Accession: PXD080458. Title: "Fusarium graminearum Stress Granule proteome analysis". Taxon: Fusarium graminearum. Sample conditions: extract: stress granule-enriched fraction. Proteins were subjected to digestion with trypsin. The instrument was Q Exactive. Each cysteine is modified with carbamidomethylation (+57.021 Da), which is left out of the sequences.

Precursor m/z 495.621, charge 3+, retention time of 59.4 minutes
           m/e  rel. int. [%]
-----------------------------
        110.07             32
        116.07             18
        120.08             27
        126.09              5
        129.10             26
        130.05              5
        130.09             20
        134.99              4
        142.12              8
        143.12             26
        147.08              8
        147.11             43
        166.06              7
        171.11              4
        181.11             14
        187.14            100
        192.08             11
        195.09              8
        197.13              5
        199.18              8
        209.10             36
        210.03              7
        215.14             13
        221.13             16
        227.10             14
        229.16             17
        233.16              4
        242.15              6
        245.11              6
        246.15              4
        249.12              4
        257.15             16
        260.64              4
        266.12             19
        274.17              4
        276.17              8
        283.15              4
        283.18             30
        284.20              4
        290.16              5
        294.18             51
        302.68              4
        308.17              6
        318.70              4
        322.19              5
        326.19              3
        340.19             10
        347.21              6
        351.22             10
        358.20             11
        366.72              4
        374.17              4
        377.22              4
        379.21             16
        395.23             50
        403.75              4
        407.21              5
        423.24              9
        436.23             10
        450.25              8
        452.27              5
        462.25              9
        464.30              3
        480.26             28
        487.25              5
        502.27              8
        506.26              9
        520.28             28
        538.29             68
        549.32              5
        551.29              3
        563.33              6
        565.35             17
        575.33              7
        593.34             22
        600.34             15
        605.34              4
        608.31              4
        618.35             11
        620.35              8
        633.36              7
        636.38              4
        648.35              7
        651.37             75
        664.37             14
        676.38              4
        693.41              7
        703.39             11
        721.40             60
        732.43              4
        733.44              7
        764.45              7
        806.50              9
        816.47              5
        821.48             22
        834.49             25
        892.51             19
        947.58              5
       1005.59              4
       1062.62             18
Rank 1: TIAHGLAGLLE(+14.02)TFK (prob. 90%)
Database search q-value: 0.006 | Organism: Gibberella zeae | Neutral mass: 1483.841 Da | Residues the ladder does not order: T1-I2
Marked peaks: 110.07 is immonium H, 120.08 is immonium F, 129.10 is y1-H2O, 130.09 is y1-NH3, 143.12 is internal GL-CO, 147.11 is y1, 171.11 is internal GL, 181.11 is internal AH-CO, 187.14 is a2, 195.09 is internal HG, 197.13 is b2-H2O, 209.10 is internal AH, 215.14 is b2, 221.13 is internal TF-CO, 227.10 is internal E(+14.02)T-H2O, 229.16 is internal LE(+14.02)-CO, 242.15 is internal GLA, 245.11 is internal E(+14.02)T, 249.12 is internal TF, 257.15 is internal LE(+14.02), 260.64 is y4-H2O^2+, 266.12 is internal AHG, 276.17 is y2-H2O, 284.20 is internal GLL, 294.18 is y2, 308.17 is internal HGL, 322.19 is internal IAH, 326.19 is y5^2+, 340.19 is internal LE(+14.02)T-H2O, 358.20 is internal LE(+14.02)T, 377.22 is y3-H2O, 379.21 is internal IAHG, 395.23 is y3, 423.24 is b4, 452.27 is a5, 462.25 is b5-H2O, 480.26 is b5, 520.28 is y4-H2O, 538.29 is y4, 565.35 is a6, 575.33 is b6-H2O, 593.34 is b6, 600.34 is y11^2+, 633.36 is y5-H2O, 636.38 is a7, 651.37 is y5, 664.37 is b7, 693.41 is a8, 703.39 is b8-H2O, 721.40 is b8, 764.45 is y6, 816.47 is b9-H2O, 821.48 is y7, 834.49 is b9, 892.51 is y8, 947.58 is b10, 1005.59 is y9, 1062.62 is y10